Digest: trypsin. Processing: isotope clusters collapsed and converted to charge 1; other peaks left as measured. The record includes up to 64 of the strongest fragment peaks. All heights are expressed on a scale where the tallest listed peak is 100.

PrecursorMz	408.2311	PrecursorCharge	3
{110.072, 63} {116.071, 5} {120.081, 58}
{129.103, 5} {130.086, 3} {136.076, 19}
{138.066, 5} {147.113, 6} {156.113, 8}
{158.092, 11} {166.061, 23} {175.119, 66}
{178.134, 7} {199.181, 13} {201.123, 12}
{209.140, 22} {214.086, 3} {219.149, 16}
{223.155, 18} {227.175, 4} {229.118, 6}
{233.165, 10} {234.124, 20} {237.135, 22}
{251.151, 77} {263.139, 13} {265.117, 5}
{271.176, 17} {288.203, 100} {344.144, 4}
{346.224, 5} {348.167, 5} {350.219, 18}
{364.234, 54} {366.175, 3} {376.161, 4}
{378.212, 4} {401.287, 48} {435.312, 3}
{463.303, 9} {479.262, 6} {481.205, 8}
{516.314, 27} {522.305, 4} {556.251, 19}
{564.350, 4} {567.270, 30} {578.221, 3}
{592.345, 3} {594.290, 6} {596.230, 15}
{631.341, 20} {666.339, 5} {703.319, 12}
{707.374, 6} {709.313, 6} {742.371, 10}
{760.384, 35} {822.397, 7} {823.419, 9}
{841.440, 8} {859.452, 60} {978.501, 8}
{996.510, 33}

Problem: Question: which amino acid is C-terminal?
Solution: That is arginine (R).

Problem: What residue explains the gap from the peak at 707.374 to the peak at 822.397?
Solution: The gap equals 115.023 and corresponds to aspartate (D), which has a residue mass of 115.027.

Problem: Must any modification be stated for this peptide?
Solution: No, none.

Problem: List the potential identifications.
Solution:
- ILHVEDDILR - very strong

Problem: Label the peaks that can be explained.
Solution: immonium H (110.072), y1-NH3 (158.092), y1 (175.119), a2 (199.181), internal VE-CO (201.123), internal HV-CO (209.140), internal LH-CO (223.155), b2 (227.175), internal VE (229.118), internal HV (237.135), internal LH (251.151), y2-NH3 (271.176), y2 (288.203), internal VED (344.144), b3-H2O (346.224), internal HVE-H2O (348.167), internal LHV (350.219), b3 (364.234), internal HVE (366.175), y3 (401.287), b4 (463.303), internal LHVE (479.262), internal HVED (481.205), y4 (516.314), a5 (564.350), b5 (592.345), y5 (631.341), b6 (707.374), y6-H2O (742.371), y6 (760.384), b7 (822.397), y7-H2O (841.440), y7 (859.452), y8-H2O (978.501), y8 (996.510)

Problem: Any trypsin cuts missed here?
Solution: No.